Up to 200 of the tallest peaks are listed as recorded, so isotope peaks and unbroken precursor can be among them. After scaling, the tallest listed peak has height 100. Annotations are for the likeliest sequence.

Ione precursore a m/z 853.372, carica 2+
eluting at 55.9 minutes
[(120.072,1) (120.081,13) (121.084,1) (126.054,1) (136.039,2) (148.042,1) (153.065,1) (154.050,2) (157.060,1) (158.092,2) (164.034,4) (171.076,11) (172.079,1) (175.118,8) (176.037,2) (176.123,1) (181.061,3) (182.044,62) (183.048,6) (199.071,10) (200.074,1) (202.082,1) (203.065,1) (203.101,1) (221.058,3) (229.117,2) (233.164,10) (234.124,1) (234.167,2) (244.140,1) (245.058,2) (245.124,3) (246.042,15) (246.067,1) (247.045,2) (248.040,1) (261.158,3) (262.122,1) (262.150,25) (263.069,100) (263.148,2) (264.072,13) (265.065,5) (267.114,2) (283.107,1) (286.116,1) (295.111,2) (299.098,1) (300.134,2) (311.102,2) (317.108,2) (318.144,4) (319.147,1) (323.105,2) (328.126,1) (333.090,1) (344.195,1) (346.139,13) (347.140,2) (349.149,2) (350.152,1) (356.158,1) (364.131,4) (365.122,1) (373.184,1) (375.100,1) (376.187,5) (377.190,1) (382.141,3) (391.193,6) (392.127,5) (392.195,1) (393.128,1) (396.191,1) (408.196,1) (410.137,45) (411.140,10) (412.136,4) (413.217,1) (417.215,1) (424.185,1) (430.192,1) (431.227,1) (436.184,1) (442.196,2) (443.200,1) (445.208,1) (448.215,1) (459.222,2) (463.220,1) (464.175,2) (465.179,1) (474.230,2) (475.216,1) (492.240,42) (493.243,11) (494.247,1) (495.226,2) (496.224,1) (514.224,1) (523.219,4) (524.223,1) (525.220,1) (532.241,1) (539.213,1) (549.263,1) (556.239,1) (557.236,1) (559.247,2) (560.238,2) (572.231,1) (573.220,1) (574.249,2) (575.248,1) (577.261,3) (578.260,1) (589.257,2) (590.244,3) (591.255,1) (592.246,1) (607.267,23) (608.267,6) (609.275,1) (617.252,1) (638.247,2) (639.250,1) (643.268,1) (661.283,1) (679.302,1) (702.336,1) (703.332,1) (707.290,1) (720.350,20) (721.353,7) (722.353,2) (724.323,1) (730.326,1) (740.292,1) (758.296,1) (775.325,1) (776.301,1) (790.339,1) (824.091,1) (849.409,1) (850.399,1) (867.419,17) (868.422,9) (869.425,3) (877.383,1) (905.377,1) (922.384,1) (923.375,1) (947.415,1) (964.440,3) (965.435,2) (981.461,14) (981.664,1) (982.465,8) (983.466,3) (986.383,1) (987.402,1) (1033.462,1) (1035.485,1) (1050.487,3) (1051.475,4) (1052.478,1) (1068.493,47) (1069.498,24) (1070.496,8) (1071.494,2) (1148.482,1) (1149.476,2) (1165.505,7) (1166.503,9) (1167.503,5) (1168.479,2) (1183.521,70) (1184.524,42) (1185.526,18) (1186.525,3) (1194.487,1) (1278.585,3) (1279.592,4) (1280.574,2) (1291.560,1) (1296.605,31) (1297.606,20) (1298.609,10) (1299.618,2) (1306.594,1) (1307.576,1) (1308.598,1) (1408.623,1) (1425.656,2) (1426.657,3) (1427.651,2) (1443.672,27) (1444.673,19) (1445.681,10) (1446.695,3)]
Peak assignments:
ion	m/z
y1	175.118
y2	262.150
y3	391.193
y4	492.240
y5	607.267
y6	720.350
y7	867.419
y8	981.461
y9	1068.493
y10	1183.521
y11	1296.605
y12	1443.672
b2	263.069
b3	410.137
b4	523.219
b5	638.247
b8	986.383
y1-NH3	158.092
y2-H2O	244.140
y2-NH3	245.124
y3-H2O	373.184
y4-H2O	474.230
y4-NH3	475.216
y5-H2O	589.257
y5-NH3	590.244
y6-H2O	702.336
y7-H2O	849.409
y7-NH3	850.399
y8-NH3	964.440
y9-H2O	1050.487
y9-NH3	1051.475
y10-H2O	1165.505
y10-NH3	1166.503
y11-H2O	1278.585
y12-H2O	1425.656
y12-NH3	1426.657
b2-CH4SO	199.071
b2-H2O	245.058
b3-CH4SO	346.139
b3-H2O	392.127
b4-CH4SO	459.222
b5-CH4SO	574.249
b6-CH4SO	661.283
b7-CH4SO	775.325
a3	382.141
a4	495.226
int. SN	202.082
int. DS	203.065
int. LD	229.117
int. FL-CO	233.164
int. FL	261.158
int. M(ox)F-CO	267.114
int. M(ox)F	295.111
int. DSN-H2O	299.098
int. DSN	317.108
int. SNF	349.149
int. FLD	376.187
int. M(ox)FL	408.196
int. LDSN	430.192
int. FLDS	463.220
int. DSNF	464.175
imm F	120.081
imm F+i	121.084
y1+i	176.123
b2-CH4SO+i	200.074
int. FL-CO+i	234.167
b2+i	264.072
b3-CH4SO+i	347.140
int. SNF+i	350.152
int. FLD+i	377.190
y3+i	392.195
b3-H2O+i	393.128
b3+i	411.140
int. DSNF+i	465.179
y4+i	493.243
y4+2i	494.247
b4+i	524.223
b5-CH4SO+i	575.248
y5+i	608.267
y5+2i	609.275
b5+i	639.250
y6+i	721.353
y6+2i	722.353
y7+i	868.422
y7+2i	869.425
y8-NH3+i	965.435
y8+i	982.465
y8+2i	983.466
y9-NH3+i	1052.478
y9+i	1069.498
y9+2i	1070.496
y9+3i	1071.494
y10-NH3+i	1167.503
y10+i	1184.524
y10+2i	1185.526
y10+3i	1186.525
y11-H2O+i	1279.592
y11+i	1297.606
y11+2i	1298.609
y11+3i	1299.618
y12-NH3+i	1427.651
y12+i	1444.673
y12+2i	1445.681
y12+3i	1446.695
Assignment: DM(ox)FLDSNFLDTESR
Certainty: 99%
Backbone bonds with an ion: 12 of 13; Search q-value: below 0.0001; Organism: Canis lupus; Residues whose order the peaks leave open: D1-M2

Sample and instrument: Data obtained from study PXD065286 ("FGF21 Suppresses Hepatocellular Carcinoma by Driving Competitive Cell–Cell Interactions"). The biological source of the sample is Canis lupus familiaris. Sample details: strain: MDCK; material: cells; genotype: FLAG-tagged ASK1 stable expression with tetracycline-inducible Scrib shRNA; extract: biotin switch, anti-FLAG immunoprecipitation of ASK1, trypsin digest. The digestion used trypsin. Analysis was carried out on Q Exactive.